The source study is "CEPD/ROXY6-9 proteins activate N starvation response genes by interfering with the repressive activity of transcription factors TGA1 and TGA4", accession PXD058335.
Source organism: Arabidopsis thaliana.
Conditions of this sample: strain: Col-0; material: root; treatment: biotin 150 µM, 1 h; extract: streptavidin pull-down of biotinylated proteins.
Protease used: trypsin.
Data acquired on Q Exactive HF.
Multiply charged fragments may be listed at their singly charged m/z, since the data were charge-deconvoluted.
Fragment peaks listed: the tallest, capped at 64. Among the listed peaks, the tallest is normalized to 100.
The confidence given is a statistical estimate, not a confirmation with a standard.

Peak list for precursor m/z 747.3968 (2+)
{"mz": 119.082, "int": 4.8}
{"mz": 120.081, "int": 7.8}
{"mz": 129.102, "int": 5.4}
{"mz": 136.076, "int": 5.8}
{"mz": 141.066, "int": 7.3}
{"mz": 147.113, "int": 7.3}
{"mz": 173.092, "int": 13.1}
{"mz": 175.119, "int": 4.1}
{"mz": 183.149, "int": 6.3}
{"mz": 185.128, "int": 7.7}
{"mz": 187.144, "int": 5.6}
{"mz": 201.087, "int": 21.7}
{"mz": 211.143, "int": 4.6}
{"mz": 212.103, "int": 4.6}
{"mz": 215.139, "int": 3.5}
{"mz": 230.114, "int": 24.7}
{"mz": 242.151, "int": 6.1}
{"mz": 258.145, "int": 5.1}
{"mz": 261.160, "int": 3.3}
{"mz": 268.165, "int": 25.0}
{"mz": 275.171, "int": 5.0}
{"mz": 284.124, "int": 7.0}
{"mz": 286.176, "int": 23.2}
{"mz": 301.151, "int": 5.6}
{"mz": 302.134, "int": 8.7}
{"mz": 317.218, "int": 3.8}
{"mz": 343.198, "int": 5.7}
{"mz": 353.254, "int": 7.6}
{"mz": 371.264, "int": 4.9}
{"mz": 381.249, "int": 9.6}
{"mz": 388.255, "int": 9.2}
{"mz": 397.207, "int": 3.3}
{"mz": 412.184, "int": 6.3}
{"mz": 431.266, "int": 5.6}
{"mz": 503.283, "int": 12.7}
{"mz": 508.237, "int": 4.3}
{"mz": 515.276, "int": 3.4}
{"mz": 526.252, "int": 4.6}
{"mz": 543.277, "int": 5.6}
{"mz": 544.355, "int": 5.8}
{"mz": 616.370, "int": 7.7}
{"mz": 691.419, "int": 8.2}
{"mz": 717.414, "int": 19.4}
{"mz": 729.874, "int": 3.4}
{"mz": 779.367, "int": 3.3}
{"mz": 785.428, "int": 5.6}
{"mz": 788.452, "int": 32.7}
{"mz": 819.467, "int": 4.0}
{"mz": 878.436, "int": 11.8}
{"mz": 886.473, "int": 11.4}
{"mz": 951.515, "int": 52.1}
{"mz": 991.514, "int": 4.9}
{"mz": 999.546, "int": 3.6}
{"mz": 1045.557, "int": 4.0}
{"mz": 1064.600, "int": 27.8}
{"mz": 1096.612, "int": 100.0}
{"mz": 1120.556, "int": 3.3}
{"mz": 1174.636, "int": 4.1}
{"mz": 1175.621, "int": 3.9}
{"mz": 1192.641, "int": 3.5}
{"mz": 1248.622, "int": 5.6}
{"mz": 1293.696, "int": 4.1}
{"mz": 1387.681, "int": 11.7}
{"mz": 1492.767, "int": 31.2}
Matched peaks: 951.515 (y_8) | 788.452 (y_7) | 1064.600 (y_9) | 268.165 (internal ATI-H2O) | 230.114 (internal TQ) | 286.176 (internal ATI) | 201.087 (b_2) | 717.414 (y_6) | 173.092 (a_2) | 503.283 (y_4) | 878.436 (b_8) | 388.255 (y_3) | 302.134 (b_3) | 616.370 (y_5) | 147.113 (y_1) | 284.124 (b_3-H2O) | 412.184 (b_4-H2O) | 242.151 (internal QL) | 136.076 (imm(Y)) | 343.198 (internal TQL) | 543.277 (b_5) | 187.144 (internal TI-CO) | 129.102 (y_1-H2O) | 258.145 (y_2-NH3) | 275.171 (y_2) | 991.514 (b_9) | 212.103 (internal TQ-H2O) | 526.252 (b_5-NH3) | 1174.636 (y_10-H2O) | 1293.696 (y_11) | 1175.621 (y_10-NH3) | 215.139 (internal TI)
Leading candidate: GE(+14.02)TQLYATIDLQK
Probability: 0.90
Calculated mass: 1492.7773 Da
Precursor mass error: +1.2 ppm
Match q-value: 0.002